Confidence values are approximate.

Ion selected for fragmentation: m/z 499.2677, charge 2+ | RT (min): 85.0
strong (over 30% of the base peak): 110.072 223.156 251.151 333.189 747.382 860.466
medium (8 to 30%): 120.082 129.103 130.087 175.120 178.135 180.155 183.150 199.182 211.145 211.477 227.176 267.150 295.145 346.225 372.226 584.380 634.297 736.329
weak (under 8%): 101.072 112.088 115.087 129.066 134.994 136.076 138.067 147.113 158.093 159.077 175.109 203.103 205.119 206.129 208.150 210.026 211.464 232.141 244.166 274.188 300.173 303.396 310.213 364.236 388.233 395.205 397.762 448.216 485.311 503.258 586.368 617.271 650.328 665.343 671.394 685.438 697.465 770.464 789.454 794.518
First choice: HLLWDTGR, 99%
Mods: none
Formula: C45H68N14O12
Bonds covered: 7 of 7
Assigned peaks: 175.120 y1 | 232.141 y2 | 333.189 y3 | 448.216 y4 | 634.297 y5 | 747.382 y6 | 860.466 y7 | 251.151 b2 | 364.236 b3 | 665.343 b5 | 158.093 y1-NH3 | 617.271 y5-NH3 | 346.225 b3-H2O | 223.156 a2 | 159.077 int TG | 199.182 int LL-CO | 227.176 int LL | 300.173 int LW | 110.072 immonium H | 112.088 immonium R-NH3

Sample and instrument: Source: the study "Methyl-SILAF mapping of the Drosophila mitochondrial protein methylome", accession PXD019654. Sample origin: Drosophila melanogaster. Proteolytic enzyme: trypsin. Frag. method: HCD.